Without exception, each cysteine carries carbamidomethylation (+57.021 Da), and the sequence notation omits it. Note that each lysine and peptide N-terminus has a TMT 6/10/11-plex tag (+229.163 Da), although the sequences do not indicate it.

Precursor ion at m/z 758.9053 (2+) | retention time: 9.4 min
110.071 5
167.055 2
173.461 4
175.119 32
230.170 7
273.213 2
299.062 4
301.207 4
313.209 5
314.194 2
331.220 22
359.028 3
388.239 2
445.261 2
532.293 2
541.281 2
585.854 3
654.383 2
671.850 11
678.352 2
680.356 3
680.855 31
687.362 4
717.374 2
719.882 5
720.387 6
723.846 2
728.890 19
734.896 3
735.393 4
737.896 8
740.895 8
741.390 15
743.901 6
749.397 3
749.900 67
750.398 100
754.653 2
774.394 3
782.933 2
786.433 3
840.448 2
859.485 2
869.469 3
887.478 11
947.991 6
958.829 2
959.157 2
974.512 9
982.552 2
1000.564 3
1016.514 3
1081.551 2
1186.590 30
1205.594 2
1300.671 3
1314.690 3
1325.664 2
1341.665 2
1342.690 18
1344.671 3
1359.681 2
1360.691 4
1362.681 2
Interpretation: ASGSGQGLSPDRR
Certainty: confident, 99%
PTMs: only the fixed ones
Calculated monoisotopic mass: 1515.7957 Da
Explained intensity: 64%
Protein match: Radial spoke head protein 9 homolog (RSPH9, Q9H1X1)
Neutral mass: 1515.796 Da
Residues the ladder does not order: G5-Q6, P10-D11
Matched peaks: 175.12 -> y1 | 331.22 -> y2 | 301.21 -> b1 | 388.24 -> b2 | 445.26 -> b3 | 532.29 -> b4 | 717.37 -> b6 | 774.39 -> b7 | 887.48 -> b8 | 974.51 -> b9 | 1186.59 -> b11 | 1342.69 -> b12 | 671.85 -> b12²⁺ | 313.21 -> y2-H2O | 314.19 -> y2-NH3 | 869.47 -> b8-H2O | 1325.66 -> b12-NH3 | 273.21 -> a1 | 859.49 -> a8 | 1314.69 -> a12 | 749.90 -> p-H2O²⁺ | 750.40 -> p-NH3²⁺ | 230.17 -> tag ion

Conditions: Species: Homo sapiens. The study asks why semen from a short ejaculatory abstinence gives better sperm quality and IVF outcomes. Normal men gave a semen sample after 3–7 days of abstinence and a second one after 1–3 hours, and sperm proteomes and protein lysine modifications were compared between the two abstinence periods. Experimental condition: material: sperm from semen; clinical group: normal. Digestion: trypsin. These are HCD spectra acquired on Orbitrap Fusion.